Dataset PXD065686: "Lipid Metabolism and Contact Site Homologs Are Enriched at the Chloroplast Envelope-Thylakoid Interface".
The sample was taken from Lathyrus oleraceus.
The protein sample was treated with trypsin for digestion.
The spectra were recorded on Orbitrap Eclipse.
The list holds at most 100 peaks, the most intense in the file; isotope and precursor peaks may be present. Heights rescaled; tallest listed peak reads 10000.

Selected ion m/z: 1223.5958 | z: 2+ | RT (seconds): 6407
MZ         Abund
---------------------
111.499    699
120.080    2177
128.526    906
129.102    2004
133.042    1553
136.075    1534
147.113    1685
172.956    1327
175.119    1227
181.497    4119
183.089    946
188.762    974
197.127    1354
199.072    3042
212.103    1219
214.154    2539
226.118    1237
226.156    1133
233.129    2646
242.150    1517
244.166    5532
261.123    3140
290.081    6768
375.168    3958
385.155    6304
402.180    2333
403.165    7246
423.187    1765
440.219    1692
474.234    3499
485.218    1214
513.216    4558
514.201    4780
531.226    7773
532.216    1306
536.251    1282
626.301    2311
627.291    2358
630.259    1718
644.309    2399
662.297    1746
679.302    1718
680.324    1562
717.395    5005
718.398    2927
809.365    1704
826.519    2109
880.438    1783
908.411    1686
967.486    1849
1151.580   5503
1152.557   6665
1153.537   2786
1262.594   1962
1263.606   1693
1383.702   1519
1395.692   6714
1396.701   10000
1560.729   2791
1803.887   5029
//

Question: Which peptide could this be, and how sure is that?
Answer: QIC[+57.0215]ELPYFPFPSSYPNYVPK - high

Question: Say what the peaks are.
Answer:
120.080,Imm-F
129.102,y1-H2O
133.042,Imm-C(cam)
136.075,Imm-Y
147.113,y1
214.154,a2
226.156,y2-H2O
242.150,b2
244.166,y2
375.168,YPN internal
385.155,b3-NH3
402.180,b3
403.165,IC[+57.0215]E internal
474.234,PNYV internal
513.216,b4-H2O
514.201,b4-NH3
531.226,b4
626.301,b5-H2O
644.309,b5
717.395,y6
718.398,y6 13C
967.486,y8
1151.580,y10
1395.692,y12
1396.701,y12 13C

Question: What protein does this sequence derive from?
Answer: indole-3-pyruvate monooxygenase (KIW84_031067, A0A9D5AZU3, Pisum sativum), residues 69 to 88.

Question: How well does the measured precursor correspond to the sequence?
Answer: Calculated m/z: 1223.5930; error: +2.3 ppm.

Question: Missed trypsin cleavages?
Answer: Zero.

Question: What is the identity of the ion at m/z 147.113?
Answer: The m/z 147.113 peak is y1, meaning the last residue (K), charge 1+.